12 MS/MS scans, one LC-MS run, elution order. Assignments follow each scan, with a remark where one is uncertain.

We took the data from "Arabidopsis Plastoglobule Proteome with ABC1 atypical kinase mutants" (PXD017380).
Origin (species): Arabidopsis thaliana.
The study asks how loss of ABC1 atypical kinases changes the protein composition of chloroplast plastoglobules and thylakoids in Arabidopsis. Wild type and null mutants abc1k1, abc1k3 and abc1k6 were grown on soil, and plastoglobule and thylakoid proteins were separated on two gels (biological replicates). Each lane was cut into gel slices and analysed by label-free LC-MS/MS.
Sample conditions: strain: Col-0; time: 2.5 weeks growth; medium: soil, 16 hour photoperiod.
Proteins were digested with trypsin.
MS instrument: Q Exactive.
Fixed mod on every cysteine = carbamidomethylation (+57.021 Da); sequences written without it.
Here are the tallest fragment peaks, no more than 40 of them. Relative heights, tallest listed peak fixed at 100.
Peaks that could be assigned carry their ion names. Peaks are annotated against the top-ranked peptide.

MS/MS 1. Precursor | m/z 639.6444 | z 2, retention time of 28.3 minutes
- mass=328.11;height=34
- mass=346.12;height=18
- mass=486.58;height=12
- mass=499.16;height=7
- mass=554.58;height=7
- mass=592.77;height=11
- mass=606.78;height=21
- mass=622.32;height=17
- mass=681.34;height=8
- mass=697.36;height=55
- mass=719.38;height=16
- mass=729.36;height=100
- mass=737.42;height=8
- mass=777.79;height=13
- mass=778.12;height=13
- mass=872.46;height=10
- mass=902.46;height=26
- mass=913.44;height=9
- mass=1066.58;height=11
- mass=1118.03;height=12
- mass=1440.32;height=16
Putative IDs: unknown

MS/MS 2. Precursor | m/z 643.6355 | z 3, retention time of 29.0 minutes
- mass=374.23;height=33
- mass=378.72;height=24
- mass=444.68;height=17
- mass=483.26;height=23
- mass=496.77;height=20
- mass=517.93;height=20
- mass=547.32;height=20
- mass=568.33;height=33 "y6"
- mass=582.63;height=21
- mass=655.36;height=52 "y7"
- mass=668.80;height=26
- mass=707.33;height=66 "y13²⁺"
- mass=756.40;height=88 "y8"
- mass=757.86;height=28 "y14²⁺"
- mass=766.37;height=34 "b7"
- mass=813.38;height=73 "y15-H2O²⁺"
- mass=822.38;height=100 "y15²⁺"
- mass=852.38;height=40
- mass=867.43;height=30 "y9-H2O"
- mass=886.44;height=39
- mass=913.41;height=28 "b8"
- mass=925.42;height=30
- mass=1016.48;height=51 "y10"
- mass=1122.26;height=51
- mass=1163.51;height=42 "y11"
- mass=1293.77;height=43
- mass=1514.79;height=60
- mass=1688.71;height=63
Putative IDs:
* DGIETHLM[+15.9949]METSGHGAVK (probable, 90%)
Calculated monoisotopic mass: 1927.8768 Da
Error: +4.1 ppm
Bond coverage: 8 of 17
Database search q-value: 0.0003

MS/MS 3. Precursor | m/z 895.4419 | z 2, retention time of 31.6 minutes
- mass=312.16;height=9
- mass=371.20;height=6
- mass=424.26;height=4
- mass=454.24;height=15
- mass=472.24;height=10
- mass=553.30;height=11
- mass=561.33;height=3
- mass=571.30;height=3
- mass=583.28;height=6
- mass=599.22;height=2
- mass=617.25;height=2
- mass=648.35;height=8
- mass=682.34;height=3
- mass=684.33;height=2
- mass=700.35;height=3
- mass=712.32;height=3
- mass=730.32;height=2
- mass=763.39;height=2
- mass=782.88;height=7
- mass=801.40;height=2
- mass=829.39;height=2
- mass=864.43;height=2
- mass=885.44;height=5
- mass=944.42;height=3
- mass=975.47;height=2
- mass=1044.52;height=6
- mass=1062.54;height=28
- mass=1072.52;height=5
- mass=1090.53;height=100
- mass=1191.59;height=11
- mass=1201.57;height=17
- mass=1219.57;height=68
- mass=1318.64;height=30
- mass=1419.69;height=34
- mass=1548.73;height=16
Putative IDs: unidentified

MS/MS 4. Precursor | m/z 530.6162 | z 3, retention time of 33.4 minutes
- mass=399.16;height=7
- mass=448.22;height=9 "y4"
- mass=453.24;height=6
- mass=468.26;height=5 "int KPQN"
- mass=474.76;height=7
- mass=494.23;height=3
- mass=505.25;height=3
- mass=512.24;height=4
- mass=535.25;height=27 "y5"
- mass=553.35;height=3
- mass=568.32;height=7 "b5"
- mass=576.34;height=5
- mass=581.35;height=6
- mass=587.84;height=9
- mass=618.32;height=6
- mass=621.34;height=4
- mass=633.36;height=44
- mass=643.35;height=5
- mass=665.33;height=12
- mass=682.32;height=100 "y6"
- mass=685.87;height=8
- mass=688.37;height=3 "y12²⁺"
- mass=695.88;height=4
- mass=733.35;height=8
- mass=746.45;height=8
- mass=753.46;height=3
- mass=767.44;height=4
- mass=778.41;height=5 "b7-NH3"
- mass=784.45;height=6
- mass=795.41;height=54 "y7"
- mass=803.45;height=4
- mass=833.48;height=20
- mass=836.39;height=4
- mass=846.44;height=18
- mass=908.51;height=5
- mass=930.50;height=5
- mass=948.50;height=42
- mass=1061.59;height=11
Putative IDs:
* DVKPQNIIFSEGSR (probable, 90%)
Calculated monoisotopic mass: 1588.8209 Da
Error: +3.7 ppm
Bond coverage: 6 of 13
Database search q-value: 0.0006

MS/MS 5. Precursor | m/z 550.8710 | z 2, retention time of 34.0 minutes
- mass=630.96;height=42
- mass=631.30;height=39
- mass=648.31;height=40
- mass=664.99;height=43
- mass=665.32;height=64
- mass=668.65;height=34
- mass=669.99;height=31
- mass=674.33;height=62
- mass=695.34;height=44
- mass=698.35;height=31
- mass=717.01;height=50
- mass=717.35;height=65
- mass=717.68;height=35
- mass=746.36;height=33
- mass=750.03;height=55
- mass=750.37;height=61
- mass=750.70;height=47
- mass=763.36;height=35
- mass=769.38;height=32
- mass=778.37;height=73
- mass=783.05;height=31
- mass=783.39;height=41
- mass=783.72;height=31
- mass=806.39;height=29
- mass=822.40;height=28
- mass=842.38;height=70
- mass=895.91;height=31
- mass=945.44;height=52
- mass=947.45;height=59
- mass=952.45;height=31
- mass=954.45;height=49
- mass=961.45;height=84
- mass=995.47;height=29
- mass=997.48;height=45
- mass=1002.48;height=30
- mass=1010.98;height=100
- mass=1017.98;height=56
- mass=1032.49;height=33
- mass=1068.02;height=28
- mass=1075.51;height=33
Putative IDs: unassigned

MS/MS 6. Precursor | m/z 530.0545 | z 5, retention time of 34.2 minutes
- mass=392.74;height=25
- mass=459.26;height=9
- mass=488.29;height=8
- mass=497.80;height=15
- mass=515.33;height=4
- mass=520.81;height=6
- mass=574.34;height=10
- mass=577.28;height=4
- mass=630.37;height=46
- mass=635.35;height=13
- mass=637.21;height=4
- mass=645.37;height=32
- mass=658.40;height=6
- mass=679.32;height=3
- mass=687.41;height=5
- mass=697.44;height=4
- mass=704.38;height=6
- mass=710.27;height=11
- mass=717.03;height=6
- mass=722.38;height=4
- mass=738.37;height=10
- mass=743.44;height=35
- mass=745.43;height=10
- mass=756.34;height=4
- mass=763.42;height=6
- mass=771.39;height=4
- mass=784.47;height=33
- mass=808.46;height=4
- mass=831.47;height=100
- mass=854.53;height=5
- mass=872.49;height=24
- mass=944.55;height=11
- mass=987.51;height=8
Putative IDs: unknown

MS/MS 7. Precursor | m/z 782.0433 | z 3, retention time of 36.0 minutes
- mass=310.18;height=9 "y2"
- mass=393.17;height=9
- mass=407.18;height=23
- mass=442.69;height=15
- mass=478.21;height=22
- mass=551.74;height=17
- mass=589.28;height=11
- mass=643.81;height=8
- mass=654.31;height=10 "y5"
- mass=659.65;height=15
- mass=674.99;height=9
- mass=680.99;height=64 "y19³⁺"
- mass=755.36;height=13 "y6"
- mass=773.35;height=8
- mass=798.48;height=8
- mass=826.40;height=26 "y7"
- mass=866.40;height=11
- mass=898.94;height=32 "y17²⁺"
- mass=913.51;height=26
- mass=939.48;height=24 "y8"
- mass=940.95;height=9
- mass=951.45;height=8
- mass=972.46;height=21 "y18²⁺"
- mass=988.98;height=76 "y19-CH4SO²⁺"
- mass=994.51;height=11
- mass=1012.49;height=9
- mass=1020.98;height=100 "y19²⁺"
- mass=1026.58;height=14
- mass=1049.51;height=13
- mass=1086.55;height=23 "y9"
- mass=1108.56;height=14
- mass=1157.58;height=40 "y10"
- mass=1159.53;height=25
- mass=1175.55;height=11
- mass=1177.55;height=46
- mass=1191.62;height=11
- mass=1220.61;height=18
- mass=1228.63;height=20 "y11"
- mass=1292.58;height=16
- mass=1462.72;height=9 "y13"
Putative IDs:
* FGVPM[+15.9949]GYGGPHAAFLATSQEYK (secure, 99%)
Calculated monoisotopic mass: 2343.0994 Da
Error: +3.7 ppm
Bond coverage: 12 of 21
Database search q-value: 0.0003

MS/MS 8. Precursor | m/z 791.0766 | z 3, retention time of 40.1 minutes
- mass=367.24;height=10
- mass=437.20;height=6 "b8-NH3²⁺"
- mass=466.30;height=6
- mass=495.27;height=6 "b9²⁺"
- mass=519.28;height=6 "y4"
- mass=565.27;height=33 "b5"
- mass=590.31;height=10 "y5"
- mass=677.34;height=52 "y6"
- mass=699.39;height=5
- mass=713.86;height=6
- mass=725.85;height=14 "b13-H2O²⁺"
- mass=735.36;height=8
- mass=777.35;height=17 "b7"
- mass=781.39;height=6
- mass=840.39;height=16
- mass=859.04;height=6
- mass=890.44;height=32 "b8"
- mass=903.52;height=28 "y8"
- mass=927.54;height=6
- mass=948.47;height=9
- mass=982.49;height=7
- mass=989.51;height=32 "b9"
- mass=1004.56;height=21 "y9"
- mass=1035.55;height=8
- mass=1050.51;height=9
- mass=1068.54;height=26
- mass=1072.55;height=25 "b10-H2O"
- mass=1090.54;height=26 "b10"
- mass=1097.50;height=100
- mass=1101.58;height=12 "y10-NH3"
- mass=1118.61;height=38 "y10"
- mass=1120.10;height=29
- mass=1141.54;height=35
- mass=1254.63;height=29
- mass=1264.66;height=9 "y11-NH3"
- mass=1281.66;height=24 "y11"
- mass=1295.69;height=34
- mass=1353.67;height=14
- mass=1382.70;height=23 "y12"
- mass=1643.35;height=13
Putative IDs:
* HEGIQPDIVTYNTLLSACAIR (secure, 99%)
Calculated monoisotopic mass: 2370.2002 Da
Error: +3.3 ppm
Bond coverage: 11 of 20
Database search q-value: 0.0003

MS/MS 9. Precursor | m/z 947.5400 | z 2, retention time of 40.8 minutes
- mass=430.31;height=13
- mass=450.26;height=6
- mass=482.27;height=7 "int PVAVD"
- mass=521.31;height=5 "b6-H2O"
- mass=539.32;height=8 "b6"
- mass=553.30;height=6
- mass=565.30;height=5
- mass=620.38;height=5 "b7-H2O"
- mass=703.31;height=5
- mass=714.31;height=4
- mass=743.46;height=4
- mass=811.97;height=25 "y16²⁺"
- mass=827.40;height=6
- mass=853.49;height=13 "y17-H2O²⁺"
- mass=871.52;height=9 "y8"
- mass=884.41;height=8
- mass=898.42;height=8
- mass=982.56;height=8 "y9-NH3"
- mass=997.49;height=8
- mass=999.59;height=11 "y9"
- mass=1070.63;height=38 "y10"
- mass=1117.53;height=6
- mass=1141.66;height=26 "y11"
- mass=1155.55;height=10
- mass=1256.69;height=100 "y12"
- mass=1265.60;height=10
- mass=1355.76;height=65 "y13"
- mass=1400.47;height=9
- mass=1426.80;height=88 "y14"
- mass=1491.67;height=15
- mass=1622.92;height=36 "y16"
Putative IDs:
* VATPVAVDAAQQEAIAVLK (secure, 99%)
Calculated monoisotopic mass: 1893.0571 Da
Error: +4.4 ppm
Bond coverage: 8 of 18
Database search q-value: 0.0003

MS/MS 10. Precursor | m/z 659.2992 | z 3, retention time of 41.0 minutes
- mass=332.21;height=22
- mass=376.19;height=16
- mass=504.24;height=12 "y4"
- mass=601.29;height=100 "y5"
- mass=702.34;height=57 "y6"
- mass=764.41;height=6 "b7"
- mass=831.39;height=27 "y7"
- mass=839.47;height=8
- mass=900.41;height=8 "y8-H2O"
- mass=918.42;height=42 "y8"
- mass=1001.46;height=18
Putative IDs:
* LAFLDFGM[+15.9949]M[+15.9949]SETPEEAR (probable, 90%)
Calculated monoisotopic mass: 1974.8703 Da
Error: +2.8 ppm
Bond coverage: 6 of 16
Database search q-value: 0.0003

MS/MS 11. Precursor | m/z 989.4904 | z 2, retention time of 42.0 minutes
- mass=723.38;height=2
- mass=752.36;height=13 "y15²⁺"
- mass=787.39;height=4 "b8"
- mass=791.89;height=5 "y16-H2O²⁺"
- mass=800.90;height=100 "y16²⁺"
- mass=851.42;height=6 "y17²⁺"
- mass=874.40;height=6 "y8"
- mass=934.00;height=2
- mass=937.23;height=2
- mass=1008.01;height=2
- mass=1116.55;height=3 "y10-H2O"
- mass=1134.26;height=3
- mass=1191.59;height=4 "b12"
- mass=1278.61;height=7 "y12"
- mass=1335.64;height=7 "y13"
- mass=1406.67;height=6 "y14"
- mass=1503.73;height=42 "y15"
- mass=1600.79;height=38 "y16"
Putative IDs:
* LYTPPAGSGFISGFSSFSR (secure, 99%)
Calculated monoisotopic mass: 1976.9632 Da
Error: +1.5 ppm
Bond coverage: 9 of 18
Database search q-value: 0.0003

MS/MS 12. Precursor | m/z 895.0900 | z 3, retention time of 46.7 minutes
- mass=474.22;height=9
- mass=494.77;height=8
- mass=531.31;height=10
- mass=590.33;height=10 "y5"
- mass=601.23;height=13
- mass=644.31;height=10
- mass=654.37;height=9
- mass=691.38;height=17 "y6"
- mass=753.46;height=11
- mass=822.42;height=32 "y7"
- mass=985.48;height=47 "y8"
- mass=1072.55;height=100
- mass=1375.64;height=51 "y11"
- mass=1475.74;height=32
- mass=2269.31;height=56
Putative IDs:
* EAM[+15.9949]STTPFQTVVENFYMTNSITR (uncertain, 60%)